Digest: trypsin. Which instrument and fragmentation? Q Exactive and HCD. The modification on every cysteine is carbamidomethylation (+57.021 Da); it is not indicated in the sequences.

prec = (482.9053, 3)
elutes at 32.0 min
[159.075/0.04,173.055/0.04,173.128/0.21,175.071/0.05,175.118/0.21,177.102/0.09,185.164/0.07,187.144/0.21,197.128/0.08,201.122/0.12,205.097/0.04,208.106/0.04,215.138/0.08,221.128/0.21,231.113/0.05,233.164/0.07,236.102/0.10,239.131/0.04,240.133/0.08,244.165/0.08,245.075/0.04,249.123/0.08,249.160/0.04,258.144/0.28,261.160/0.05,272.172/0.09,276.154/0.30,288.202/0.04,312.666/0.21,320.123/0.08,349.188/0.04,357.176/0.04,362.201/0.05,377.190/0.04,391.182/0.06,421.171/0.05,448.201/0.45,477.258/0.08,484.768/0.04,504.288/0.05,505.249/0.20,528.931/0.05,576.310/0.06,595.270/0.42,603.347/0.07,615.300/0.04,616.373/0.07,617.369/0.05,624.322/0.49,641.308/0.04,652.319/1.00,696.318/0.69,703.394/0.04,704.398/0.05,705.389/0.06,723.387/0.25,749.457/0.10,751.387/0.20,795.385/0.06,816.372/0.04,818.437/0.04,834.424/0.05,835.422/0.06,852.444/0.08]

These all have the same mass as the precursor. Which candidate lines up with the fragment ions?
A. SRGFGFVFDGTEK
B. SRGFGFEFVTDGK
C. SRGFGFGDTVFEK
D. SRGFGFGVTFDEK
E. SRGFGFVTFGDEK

E = SRGFGFVTFGDEK. Matched b and y ions stand at 6 for A, 4 for B, 4 for C, 5 for D and 9 for E.

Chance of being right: 0.99
Peak identities: 173.055 [GD internal] | 173.128 [VT-CO internal] | 177.102 [GF-CO internal] | 201.122 [VT internal] | 205.097 [GF internal] | 221.128 [TF-CO internal] | 231.113 [TF-H2O internal] | 245.075 [DE internal] | 249.123 [TF internal] | 258.144 [y2-H2O] | 276.154 [y2] | 320.123 [FGD internal] | 391.182 [y3] | 421.171 [TFGD internal] | 448.201 [y4] | 477.258 [a5] | 505.249 [b5] | 595.270 [y5] | 624.322 [a6] | 652.319 [b6] | 696.318 [y6] | 723.387 [a7] | 751.387 [b7] | 795.385 [y7] | 834.424 [b8-H2O]